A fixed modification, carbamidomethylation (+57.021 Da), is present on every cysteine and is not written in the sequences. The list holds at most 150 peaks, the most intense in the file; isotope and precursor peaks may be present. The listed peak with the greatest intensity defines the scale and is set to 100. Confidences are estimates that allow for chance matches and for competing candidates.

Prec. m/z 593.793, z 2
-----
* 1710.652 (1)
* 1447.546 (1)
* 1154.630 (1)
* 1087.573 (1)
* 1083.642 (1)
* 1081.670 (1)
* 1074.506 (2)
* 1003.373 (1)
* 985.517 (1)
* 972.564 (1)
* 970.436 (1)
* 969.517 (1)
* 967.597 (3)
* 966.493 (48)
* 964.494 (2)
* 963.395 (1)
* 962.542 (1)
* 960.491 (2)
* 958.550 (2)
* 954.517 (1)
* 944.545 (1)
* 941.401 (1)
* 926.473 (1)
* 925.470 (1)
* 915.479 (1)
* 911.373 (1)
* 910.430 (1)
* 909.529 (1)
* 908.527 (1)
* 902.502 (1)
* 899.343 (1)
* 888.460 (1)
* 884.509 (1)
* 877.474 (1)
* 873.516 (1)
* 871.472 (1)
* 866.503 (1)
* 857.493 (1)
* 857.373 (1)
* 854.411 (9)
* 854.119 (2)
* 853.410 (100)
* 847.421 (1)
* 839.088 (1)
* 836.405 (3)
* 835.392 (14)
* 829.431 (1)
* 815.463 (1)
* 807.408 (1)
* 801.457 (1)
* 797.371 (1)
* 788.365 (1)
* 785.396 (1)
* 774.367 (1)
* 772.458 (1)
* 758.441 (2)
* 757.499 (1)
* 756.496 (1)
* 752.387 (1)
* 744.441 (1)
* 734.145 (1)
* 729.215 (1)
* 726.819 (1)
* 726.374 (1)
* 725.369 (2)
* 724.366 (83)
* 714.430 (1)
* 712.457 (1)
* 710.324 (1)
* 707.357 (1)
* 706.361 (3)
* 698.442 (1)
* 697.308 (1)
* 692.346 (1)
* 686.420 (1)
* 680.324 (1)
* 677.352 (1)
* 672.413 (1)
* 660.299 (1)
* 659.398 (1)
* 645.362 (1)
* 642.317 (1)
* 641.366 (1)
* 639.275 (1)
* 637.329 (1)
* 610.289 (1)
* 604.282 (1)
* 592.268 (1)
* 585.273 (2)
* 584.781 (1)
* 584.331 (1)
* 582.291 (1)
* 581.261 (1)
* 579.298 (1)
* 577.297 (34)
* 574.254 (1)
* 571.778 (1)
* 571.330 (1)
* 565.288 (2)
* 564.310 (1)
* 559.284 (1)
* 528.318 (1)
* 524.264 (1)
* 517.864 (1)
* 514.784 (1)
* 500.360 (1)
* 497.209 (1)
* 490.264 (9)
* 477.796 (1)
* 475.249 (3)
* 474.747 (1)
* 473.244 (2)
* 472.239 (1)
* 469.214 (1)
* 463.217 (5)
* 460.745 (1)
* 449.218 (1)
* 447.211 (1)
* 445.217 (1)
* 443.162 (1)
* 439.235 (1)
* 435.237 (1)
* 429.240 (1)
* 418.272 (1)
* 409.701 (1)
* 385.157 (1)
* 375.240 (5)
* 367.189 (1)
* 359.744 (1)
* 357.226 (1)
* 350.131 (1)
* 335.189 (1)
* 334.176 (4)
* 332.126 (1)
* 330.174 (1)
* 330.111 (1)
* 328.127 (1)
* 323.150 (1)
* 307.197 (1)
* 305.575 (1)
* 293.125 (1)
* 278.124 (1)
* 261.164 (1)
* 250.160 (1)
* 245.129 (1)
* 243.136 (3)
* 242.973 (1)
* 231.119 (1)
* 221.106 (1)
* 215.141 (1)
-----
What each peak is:
- y(3) +LSR, 375.240
- y(4) +D, 490.264
- y(5) +S, 577.297
- y(6) +F, 724.366
- y(7) +E, 853.410
- y(8) +I, 966.493
- y(9)²⁺ +Y, 565.288
- b(3) +GYI, 334.176
- b(4) +E, 463.217
- b(5) +F, 610.289
- y(2)-NH3, 245.129
- y(3)-H2O, 357.226
- y(5)-H2O, 559.284
- y(6)-H2O, 706.361
- y(7)-H2O, 835.392
- y(8)-H2O²⁺, 474.747
- a(5), 582.291
- internal-IE-CO, 215.141
- internal-IE, 243.136
- y(6) iso1, 725.369
- y(6) iso2, 726.374
- y(7) iso1, 854.411
Peptide candidates:
1. GYIEFSDLSR - 99%
Elemental formula: C53H79N13O18 | Monoisotopic mass: 1185.5666 Da | Measured neutral mass: 1185.571 Da

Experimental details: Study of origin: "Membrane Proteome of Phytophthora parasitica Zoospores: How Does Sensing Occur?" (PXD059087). The origin of the sample is Phytophthora nicotianae. Experimental condition: material: zoospore flagella membrane fraction; time: zoospore stage; medium: V8 liquid medium, then 2% water agar for 7 days, zoospores released in water; extract: membrane-enriched (Mem-PER), SDS-PAGE gel band in-gel tryptic digest. Proteins were proteolysed with trypsin. Instrument used: timsTOF Pro.